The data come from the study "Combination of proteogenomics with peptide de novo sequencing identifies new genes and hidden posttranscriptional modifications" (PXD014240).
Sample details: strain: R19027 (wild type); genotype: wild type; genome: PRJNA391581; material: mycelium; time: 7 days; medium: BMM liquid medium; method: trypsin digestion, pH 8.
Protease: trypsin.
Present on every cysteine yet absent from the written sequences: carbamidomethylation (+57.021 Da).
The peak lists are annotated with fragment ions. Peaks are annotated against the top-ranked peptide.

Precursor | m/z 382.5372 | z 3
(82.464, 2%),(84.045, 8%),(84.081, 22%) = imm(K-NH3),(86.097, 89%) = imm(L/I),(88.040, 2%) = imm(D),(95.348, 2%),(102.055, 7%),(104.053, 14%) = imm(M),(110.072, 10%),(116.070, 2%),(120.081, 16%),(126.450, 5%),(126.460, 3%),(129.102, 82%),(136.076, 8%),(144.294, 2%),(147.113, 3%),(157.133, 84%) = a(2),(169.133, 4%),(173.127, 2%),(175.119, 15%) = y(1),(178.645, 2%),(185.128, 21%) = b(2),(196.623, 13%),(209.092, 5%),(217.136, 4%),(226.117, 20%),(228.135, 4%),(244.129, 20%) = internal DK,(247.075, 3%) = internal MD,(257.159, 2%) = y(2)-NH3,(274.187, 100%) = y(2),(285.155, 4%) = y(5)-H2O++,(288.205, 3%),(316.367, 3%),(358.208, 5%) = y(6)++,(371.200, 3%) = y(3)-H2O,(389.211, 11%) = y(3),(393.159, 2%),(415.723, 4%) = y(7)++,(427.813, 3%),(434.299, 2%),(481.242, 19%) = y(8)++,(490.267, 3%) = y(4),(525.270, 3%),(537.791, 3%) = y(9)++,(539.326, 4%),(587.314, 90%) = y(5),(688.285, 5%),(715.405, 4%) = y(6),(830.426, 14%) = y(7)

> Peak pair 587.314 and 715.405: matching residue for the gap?
The peaks are 128.091 apart, matching lysine (K) with residue mass 128.095.

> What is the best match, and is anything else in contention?
ALMDKPTN[Deamidated]VR
P(correct): 99%
Next best: -

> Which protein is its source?
Elongation factor 2 (SMACR_00852, A0A8S9A7J5), residues 11 to 20.

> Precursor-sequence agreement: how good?
Since the calculated m/z is 382.5376, the error works out to -1.1 ppm.

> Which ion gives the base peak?
The peak at m/z 274.187 is y(2): the last 2 residues (VR), charge 1+.